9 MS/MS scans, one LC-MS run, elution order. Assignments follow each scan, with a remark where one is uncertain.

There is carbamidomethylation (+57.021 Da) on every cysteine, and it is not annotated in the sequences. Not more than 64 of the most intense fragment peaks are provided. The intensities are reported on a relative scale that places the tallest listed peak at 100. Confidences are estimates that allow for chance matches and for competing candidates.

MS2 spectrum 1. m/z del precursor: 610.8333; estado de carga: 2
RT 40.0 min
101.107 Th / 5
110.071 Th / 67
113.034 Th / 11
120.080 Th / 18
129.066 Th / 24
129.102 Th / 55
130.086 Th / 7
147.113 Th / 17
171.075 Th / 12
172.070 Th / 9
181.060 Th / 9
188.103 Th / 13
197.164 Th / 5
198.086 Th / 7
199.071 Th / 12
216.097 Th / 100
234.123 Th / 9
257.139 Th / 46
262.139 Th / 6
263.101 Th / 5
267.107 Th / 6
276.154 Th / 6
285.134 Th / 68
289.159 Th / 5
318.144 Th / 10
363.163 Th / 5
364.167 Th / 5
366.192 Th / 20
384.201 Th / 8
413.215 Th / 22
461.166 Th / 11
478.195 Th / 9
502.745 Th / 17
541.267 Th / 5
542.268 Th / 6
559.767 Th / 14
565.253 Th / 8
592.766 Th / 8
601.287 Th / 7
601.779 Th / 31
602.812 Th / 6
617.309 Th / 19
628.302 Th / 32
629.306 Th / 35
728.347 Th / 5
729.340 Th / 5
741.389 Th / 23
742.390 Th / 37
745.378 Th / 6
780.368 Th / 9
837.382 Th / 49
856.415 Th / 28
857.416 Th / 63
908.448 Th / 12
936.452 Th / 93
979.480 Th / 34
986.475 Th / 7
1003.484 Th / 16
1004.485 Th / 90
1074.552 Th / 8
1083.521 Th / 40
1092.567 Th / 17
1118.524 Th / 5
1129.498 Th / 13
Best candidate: KLAYQAGNIDK, 0.45; else KLAYQAGNLDK, 0.45
Peak identities, taking the likeliest candidate: a1 = 101.107, y1-H2O = 129.102, y1-NH3 = 130.086, y1 = 147.113, y2 = 262.139, y7-NH3 = 728.347, y7 = 745.378, y8 = 908.448, y9 = 979.480, b10 = 1074.552, y10 = 1092.567

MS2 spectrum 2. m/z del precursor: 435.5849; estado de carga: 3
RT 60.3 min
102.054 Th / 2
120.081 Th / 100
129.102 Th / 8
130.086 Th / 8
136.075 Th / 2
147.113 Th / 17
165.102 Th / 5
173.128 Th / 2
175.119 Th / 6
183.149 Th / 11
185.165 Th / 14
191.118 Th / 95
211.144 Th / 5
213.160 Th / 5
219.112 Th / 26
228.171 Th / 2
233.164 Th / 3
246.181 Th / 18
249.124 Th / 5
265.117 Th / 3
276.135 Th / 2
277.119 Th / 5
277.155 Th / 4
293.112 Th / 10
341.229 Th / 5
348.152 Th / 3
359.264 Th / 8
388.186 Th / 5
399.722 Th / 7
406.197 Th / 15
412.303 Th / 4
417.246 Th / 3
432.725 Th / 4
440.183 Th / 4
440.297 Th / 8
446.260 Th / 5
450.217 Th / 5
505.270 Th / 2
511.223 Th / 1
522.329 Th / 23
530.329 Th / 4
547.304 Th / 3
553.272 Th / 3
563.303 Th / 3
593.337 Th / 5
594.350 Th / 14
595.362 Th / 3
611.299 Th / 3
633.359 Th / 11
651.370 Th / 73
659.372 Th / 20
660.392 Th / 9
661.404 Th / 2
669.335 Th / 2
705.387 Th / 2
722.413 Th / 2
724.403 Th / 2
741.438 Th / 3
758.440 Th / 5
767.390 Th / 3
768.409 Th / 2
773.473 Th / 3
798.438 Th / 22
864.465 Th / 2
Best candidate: RALVPGFISTDK at M+1, 0.85
Modified residues: none | Intensity explained: 26%
Peak identities: immonium F = 120.081, y1-H2O = 129.102, y1-NH3 = 130.086, y1 = 147.113, b3 = 341.229, a4 = 412.303, y8^2+ = 432.725, b4 = 440.297, y4 = 450.217, y5 = 563.303, b7 = 741.438, y7 = 767.390

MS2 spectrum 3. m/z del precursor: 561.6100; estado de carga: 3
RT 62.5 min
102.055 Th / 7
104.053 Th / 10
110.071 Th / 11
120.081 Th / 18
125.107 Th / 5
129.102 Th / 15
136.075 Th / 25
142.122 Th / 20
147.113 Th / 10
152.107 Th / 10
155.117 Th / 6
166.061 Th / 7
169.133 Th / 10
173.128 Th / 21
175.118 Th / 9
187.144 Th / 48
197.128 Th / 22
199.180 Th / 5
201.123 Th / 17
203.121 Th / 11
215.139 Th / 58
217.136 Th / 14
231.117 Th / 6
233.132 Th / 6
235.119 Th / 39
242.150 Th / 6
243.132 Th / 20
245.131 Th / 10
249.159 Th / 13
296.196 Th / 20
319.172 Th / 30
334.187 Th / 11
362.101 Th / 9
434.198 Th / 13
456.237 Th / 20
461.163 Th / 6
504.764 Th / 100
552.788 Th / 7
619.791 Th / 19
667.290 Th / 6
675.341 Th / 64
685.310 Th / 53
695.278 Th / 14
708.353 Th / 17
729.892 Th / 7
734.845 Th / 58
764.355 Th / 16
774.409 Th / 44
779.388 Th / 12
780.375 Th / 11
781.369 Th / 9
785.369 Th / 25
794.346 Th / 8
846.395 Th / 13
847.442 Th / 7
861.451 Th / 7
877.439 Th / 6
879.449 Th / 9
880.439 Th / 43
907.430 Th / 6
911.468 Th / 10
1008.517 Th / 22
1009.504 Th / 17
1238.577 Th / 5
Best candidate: LTVMDDPHVIGAN(deam)GSR, 0.99
Modified residues: deamidation on N13 | Intensity explained: 64%
Peak identities: immonium M = 104.053, immonium H = 110.071, int(TV-CO) = 173.128, y1 = 175.118, a2 = 187.144, b2-H2O = 197.128, int(TV) = 201.123, int(VM-CO) = 203.121, b2 = 215.139, int(VM) = 231.117, int(PH) = 235.119, int(IGA) = 242.150, b3-H2O = 296.196, y3 = 319.172, int(PHV) = 334.187, int(MDD) = 362.101, y4 = 434.198, y9^2+ = 456.237, y10^2+ = 504.764, y12^2+ = 619.791, y7 = 675.341, y13^2+ = 685.310, y14^2+ = 734.845, y8 = 774.409, y15^2+ = 785.369, y9 = 911.468, y10 = 1008.517, y12 = 1238.577

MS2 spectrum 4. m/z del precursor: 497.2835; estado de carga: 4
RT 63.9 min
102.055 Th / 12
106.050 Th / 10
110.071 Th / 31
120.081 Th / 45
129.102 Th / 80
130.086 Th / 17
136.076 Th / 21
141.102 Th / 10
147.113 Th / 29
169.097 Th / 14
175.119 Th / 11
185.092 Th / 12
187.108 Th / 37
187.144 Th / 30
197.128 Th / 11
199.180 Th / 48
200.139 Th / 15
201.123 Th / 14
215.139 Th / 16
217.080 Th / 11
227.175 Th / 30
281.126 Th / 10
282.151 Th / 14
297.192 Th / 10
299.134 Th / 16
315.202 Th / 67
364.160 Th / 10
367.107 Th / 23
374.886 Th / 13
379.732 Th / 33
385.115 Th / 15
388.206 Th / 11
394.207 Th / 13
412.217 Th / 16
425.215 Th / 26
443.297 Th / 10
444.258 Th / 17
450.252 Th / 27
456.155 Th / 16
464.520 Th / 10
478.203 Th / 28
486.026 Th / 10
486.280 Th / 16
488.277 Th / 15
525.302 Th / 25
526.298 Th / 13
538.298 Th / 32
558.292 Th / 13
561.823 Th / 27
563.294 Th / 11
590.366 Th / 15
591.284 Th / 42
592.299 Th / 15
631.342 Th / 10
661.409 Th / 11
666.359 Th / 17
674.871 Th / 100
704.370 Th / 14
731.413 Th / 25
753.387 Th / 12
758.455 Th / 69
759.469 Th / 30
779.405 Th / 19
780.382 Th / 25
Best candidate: NT(-h2o)TIIIPEHNIPAFKPAK, 0.45; else NTT(-h2o)IIIPEHNIPAFKPAK, 0.45
Peak identities, taking the likeliest candidate: immonium E = 102.055, immonium H = 110.071, immonium F = 120.081, y1-H2O = 129.102, y1-NH3 = 130.086, int(PA-CO) = 141.102, y1 = 147.113, int(PA) = 169.097, int(T(-h2o)T) = 185.092, int(TI-CO) = 187.144, int(TI-H2O) = 197.128, int(II-CO) = 199.180, y2-H2O = 200.139, y2-NH3 = 201.123, int(TI) = 215.139, int(II) = 227.175, b3-H2O = 281.126, y3-H2O = 297.192, b3 = 299.134, y3 = 315.202, int(PEH) = 364.160, y10^3+ = 374.886, y7^2+ = 379.732, b4-H2O = 394.207, b4 = 412.217, y4 = 443.297, int(PAFK) = 444.258, y12^3+ = 450.252, int(PEHN) = 478.203, b5 = 525.302, b10^2+ = 558.292, y10^2+ = 561.823, y5 = 590.366, int(PEHNI) = 591.284, y6 = 661.409, y12-NH3^2+ = 666.359, y12^2+ = 674.871, y13^2+ = 731.413, y7 = 758.455

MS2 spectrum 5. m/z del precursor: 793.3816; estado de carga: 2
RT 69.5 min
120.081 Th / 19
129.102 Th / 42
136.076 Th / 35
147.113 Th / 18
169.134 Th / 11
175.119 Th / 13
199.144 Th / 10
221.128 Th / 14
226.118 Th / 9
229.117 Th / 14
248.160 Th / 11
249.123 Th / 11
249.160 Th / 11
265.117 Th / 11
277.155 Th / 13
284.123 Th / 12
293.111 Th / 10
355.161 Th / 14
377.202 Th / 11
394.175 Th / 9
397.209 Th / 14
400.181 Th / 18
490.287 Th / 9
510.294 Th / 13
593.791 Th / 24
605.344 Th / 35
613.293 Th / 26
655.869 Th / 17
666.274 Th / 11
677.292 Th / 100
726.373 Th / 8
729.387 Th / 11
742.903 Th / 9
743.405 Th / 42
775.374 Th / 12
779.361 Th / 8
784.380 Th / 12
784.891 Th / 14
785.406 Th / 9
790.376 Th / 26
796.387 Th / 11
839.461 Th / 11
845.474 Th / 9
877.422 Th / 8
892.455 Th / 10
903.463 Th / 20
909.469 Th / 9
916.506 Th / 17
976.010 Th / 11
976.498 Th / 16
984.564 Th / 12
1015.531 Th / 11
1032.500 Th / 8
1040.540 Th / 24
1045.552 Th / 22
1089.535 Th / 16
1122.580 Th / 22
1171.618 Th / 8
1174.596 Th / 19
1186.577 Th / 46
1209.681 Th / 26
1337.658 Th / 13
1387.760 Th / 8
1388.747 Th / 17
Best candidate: LDGNPGELIPEEM(ox)R, 0.70
Peak identities: y1 = 175.119, b2 = 229.117, int(PGE) = 284.123, int(PGEL) = 397.209, b4 = 400.181, int(PGELI) = 510.294, y10^2+ = 593.791, y5-CH4SO = 613.293, b7-NH3 = 666.274, y5 = 677.292, y6-CH4SO = 726.373, b8-NH3 = 779.361, parent-H2O^2+ = 784.380, y6 = 790.376, b8 = 796.387, y7-CH4SO = 839.461, b9-NH3 = 892.455, y7 = 903.463, b9 = 909.469, y8 = 1032.500, y9 = 1089.535, y10-CH4SO = 1122.580, y10 = 1186.577

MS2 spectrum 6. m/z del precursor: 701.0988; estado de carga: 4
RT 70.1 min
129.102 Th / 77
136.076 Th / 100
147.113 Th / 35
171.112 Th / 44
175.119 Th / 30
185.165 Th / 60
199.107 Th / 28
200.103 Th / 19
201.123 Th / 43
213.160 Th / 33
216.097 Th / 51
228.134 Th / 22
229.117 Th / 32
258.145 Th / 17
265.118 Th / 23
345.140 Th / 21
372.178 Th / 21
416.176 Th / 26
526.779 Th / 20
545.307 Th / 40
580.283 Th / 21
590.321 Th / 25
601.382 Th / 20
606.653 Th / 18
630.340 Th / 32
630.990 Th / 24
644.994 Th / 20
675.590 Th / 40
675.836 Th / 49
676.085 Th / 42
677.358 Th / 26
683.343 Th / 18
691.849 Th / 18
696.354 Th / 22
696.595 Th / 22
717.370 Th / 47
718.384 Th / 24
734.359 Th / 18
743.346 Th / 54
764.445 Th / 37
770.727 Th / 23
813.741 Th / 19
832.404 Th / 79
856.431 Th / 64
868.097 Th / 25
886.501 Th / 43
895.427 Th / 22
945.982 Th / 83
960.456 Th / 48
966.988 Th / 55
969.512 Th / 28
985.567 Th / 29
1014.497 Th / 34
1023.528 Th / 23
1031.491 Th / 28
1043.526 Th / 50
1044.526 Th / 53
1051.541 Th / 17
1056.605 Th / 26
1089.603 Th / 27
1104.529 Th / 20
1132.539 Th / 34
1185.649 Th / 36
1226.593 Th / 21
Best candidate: TPYETYLN(deam)GLDKQEIANMKDVQTK at M+1, 0.35
Peak identities: y1-H2O = 129.102, immonium Y = 136.076, y1 = 147.113, a2 = 171.112, b2 = 199.107, y16^3+ = 606.653, y17^3+ = 644.994, y23^4+ = 675.590, y23^4+ 13C = 675.836, y23^4+ 13C2 = 676.085, parent-NH3^4+ = 696.595, y20^3+ = 770.727, y21^3+ = 813.741, y22^3+ = 868.097, y17^2+ = 966.988, y18^2+ = 1023.528

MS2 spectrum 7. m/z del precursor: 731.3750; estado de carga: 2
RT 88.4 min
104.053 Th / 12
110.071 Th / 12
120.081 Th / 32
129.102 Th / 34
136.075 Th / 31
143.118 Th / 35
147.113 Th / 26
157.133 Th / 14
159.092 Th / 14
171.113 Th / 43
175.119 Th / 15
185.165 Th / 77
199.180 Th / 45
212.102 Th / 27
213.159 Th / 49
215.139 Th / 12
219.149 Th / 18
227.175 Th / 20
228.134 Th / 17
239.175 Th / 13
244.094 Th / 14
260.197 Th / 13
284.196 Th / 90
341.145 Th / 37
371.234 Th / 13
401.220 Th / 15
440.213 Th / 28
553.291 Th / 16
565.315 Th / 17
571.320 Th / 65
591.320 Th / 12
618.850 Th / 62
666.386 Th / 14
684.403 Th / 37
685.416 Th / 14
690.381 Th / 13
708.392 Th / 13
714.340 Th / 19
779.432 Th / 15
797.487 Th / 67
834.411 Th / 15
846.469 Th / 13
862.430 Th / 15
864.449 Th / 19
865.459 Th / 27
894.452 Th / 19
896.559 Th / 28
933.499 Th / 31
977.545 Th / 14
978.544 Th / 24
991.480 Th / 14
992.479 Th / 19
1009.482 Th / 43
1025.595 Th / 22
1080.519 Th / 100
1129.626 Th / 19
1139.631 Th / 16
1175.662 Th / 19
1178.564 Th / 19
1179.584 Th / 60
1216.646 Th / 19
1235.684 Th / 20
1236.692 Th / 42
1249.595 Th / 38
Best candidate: IVAWEDELMQVK at M+1, 0.80
Peak identities: immonium M = 104.053, y1-H2O = 129.102, y1 = 147.113, immonium W = 159.092, a2 = 185.165, b2 = 213.159, b3 = 284.196, b6 = 714.340, y7 = 862.430, y8 = 991.480, y8 13C = 992.479

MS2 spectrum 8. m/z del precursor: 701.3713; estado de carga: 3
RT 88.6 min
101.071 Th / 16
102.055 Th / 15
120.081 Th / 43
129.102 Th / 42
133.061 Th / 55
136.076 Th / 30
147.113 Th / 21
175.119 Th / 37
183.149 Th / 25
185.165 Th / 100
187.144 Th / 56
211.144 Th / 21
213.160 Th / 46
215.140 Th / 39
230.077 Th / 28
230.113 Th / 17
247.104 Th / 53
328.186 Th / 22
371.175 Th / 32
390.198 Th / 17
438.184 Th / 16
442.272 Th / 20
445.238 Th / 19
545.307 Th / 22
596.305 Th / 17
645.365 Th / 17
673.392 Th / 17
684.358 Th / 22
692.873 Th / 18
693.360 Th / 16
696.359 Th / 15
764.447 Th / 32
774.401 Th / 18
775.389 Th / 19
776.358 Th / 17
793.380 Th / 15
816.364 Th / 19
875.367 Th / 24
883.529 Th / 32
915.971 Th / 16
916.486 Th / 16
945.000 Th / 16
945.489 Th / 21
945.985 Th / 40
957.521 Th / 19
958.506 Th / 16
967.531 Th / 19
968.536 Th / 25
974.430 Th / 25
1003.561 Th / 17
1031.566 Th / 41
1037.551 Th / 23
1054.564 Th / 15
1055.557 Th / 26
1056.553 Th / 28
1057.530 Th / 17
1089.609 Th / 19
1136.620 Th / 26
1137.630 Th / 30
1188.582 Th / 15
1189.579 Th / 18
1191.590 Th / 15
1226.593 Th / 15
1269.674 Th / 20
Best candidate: ASLDELNSKVSALEAAIN(deam)GAK, 0.65
Peak identities: immonium E = 102.055, y1-H2O = 129.102, y1 = 147.113, y4 = 390.198, y7 = 645.365, y8 = 774.401, y18^2+ = 915.971, y10 = 958.506

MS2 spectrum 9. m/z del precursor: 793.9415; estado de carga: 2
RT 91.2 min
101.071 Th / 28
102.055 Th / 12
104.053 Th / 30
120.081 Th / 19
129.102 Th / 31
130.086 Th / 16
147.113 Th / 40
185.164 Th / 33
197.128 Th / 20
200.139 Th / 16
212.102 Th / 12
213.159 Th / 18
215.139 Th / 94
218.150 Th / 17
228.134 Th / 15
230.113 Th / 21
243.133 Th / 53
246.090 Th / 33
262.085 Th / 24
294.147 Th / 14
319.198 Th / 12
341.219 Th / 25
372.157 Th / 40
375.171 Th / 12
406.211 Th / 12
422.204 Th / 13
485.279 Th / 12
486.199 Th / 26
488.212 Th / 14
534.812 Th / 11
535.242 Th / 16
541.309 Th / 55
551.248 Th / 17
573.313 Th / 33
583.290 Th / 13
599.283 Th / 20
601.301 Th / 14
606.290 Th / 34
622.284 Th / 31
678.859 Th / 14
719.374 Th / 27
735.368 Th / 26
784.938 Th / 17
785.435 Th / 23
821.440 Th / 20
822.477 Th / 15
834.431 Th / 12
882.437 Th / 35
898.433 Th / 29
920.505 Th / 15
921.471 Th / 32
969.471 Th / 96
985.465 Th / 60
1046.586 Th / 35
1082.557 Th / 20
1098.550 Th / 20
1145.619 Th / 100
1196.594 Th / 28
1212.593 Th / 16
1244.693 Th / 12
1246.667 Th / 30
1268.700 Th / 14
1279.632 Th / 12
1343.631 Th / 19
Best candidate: RVGIDPLAFVAETAK, 0.85
Modified residues: none | Intensity explained: 21%
Peak identities: immonium E = 102.055, immonium F = 120.081, y1-H2O = 129.102, y1-NH3 = 130.086, y1 = 147.113, y2-H2O = 200.139, y2 = 218.150, y3 = 319.198, b9^2+ = 485.279, b10^2+ = 534.812, b5 = 541.309, parent-H2O^2+ = 784.938, parent-NH3^2+ = 785.435, b8 = 822.477, y10 = 1046.586, b12 = 1268.700

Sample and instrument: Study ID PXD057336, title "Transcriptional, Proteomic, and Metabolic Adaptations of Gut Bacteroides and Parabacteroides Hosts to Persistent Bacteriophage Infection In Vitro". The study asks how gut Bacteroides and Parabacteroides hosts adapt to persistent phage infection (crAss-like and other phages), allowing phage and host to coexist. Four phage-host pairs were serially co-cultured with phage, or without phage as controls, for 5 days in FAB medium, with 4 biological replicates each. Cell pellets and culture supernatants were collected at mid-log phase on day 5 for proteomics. Proteolysis: trypsin. Acquisition details: instrument Orbitrap Exploris 480, fragmentation HCD.